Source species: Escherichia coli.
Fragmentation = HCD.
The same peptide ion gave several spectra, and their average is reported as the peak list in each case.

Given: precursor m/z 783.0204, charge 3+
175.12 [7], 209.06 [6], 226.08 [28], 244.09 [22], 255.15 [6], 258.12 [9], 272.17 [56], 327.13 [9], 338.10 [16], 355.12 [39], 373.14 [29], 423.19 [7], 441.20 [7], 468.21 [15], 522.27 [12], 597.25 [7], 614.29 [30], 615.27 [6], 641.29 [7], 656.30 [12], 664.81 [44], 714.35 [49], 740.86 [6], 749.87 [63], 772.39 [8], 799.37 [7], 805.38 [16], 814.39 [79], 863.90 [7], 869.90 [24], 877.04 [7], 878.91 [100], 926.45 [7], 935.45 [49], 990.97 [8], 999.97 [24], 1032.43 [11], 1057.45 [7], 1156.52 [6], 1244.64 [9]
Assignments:
- 175.12: y1
- 272.17: y2
- 772.39: y8
- 522.27: y10++
- 244.09: b2
- 373.14: b3
- 255.15: y2-NH3
- 614.29: y12-H2O++
- 226.08: b2-H2O
- 355.12: b3-H2O
- 468.21: b4-H2O
- 597.25: b5-H2O
Peptide call: ENELEEAVM(cam)SDRDTGAAAEPR, probability 75%; else ENELEE(cam)AVMSDRDTGAAAEPR, probability 5%
Protein match: Translation initiation factor IF-2 (infB, P0A705); Taxon: Escherichia coli